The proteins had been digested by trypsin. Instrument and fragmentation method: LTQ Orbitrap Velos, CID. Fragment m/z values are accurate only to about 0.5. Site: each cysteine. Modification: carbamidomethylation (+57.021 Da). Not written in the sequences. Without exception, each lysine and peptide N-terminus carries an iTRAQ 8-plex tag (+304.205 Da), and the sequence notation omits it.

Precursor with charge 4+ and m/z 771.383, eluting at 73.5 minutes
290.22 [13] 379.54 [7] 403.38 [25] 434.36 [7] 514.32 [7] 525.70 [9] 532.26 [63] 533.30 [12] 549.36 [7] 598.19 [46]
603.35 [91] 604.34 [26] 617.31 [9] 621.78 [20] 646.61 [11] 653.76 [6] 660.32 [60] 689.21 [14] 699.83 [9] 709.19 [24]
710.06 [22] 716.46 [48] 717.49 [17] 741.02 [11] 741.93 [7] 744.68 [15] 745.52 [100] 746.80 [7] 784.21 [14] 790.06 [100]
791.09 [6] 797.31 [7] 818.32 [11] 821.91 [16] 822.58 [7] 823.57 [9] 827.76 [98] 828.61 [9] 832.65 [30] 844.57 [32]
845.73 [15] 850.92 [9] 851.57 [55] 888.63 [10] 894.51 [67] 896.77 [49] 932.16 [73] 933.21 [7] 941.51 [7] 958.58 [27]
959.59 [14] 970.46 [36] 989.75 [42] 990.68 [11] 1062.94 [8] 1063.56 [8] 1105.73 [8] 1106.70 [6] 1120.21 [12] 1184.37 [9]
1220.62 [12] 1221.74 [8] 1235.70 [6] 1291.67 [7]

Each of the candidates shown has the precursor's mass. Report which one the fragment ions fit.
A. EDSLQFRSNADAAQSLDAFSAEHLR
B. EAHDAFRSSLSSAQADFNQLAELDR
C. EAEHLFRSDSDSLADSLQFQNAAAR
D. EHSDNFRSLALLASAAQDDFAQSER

Answer: B

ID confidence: firm, 99%
Assigned peaks: y2 (290.22), b4^2 (379.54), y3 (403.38), b1 (434.36), y4-18 (514.32), y4 (532.26), y4 iso1 (533.30), b14^3 (598.19), y5 (603.35), y5 iso1 (604.34), b15^3 (621.78), y11^2 (646.61), b16^3 (660.32), y6 (716.46), y6 iso1 (717.49), b12^2 (797.31), b13-18^2 (823.57), b20^3 (827.76), b13^2 (832.65), y7 (844.57), y7 iso1 (845.73), b21^3 (851.57), b22^3 (894.51), b14^2 (896.77), b15^2 (932.16), y8-17 (941.51), y8 (958.58), y8 iso1 (959.59), b24^3 (970.46), b16^2 (989.75), b17^2 (1062.94), y9 (1105.73), y9 iso1 (1106.70), b18^2 (1120.21), b19^2 (1184.37), y10 (1220.62), y10 iso1 (1221.74), y11 (1291.67)